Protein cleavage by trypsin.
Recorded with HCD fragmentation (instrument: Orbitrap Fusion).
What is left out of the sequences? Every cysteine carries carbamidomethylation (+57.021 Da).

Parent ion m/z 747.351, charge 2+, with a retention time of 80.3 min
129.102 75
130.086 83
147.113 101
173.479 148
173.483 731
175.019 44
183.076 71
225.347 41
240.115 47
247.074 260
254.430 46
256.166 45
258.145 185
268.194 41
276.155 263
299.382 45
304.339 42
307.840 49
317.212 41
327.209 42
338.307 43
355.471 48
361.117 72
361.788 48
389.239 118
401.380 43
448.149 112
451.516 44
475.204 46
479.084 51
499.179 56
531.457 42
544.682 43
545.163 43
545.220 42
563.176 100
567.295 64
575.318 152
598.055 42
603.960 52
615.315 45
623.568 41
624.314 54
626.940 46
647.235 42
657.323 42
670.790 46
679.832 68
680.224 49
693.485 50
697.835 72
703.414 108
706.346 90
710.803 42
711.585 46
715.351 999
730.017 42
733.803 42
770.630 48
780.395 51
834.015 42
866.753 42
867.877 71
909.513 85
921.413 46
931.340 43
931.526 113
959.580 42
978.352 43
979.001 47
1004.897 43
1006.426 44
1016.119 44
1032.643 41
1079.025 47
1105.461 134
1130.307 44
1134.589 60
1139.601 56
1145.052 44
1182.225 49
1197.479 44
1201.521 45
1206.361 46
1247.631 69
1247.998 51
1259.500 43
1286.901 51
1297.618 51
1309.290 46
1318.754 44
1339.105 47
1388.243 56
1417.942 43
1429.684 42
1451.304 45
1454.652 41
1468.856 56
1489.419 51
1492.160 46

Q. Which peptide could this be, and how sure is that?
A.
1) [Acetyl]-GM[Oxidation]NSDLDKWIEK	secure, 99%

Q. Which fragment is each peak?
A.
129.102,y1-18
130.086,y1-17
147.113,y1
183.076,b2-64
247.074,b2
258.145,y2-18
276.155,y2
361.117,b3
389.239,y3
448.149,b4
499.179,b5-64
545.163,b5-18
563.176,b5
567.295,y9^2
575.318,y4
615.315,y10-18^2
624.314,y10^2
697.835,y11^2
703.414,y5
715.351,precursor-64^2
931.526,y7
1105.461,b9
1201.521,b10-17
1247.631,y10

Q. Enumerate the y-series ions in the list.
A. y1, y2, y3, y4, y5, y7, y9, y10 and y11.

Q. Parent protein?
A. Serine/threonine-protein phosphatase (CHLRE_06g308350v5, A8IMP0), residues 2 to 13.

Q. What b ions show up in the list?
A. b2, b3, b4, b5 and b9.